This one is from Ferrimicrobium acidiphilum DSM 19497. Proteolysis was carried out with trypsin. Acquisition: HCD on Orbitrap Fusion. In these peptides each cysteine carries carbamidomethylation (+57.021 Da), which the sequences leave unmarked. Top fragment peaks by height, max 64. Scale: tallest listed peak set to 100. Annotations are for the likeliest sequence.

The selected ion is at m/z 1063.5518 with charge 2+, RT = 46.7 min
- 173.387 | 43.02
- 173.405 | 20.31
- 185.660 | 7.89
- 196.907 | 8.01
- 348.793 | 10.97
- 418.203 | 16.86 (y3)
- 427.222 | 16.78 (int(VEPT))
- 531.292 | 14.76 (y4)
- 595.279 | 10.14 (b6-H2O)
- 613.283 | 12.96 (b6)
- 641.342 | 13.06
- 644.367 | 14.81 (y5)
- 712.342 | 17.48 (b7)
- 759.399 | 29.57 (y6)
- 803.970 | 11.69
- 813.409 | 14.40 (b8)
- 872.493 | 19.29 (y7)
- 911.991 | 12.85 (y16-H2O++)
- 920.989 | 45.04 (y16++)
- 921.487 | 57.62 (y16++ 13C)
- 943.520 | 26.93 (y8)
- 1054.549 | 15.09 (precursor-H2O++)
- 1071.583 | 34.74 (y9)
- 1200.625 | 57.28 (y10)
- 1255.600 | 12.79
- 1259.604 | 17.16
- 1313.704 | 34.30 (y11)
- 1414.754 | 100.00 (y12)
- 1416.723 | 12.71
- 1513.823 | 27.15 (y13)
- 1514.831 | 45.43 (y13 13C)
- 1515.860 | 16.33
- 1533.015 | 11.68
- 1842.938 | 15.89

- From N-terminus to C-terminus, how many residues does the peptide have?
  The peptide has 19 residues.

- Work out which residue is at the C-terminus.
  The residue is arginine (R).

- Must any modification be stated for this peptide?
  No modification to report.

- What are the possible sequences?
  GVEPTEVTLEQALDLLNER 0.99

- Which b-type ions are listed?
  b6, b7 and b8.

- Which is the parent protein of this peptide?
  DNA topoisomerase 1 (topA, A0A0D8FUM1), residues 835 to 853.

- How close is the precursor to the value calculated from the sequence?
  Calculation gives m/z 1063.5524, hence an error of -0.6 ppm.